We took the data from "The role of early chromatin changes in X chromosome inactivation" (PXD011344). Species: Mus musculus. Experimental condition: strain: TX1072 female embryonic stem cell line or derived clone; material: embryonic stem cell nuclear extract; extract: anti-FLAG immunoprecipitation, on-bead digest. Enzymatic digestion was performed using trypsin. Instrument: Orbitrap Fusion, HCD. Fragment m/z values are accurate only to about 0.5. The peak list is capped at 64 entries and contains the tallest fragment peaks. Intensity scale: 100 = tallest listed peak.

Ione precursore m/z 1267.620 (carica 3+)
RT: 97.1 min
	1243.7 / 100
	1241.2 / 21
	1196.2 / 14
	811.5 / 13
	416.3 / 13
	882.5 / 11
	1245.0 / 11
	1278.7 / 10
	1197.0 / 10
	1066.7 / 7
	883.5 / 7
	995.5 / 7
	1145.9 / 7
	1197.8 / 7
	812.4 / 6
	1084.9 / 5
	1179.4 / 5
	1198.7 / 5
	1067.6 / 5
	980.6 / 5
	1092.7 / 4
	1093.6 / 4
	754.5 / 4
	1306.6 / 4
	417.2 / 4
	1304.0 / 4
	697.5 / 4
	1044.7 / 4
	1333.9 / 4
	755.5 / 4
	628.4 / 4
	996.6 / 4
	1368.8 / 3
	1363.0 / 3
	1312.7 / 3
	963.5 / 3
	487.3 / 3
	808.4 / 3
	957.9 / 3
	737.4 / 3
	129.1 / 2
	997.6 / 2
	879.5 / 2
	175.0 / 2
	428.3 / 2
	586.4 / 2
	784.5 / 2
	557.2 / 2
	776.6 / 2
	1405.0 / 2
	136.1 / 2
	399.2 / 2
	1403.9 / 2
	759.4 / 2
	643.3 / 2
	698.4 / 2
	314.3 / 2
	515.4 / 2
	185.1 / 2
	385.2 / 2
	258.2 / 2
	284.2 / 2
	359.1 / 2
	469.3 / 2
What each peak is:
175.0	y(1)
416.3	y(4)
487.3	y(5)
697.5	y(7)
754.5	y(8)
811.5	y(9)
882.5	y(10)
995.5	y(11)
1066.7	y(12)
1197.8	y(13)
776.6	y(17)^2
1312.7	y(28)^2
428.3	b(4)
515.4	b(5)
759.4	b(7)
1306.6	b(12)
628.4	b(6)-H2O
1278.7	a(12)
417.2	y(4) 13C
698.4	y(7) 13C
812.4	y(9) 13C
883.5	y(10) 13C
996.6	y(11) 13C
1067.6	y(12) 13C
1198.7	y(13) 13C
Peptide: SRLASMLDSDTEGEGDIGSTINPSVAMAIAGGPLAPGSR
Assignment confidence: 90%
Mods: none
Elemental formula: C157H262N46O59S2
Calculated mass: 3799.8357 Da
Explained intensity: 34%
Cleavages seen: 16 of 38
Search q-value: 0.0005
Species: Mus musculus
Order taken from the database: S1-A4, M6-L7, D8-T11, G13-N22, P23-A26, P33-L34, P36-S38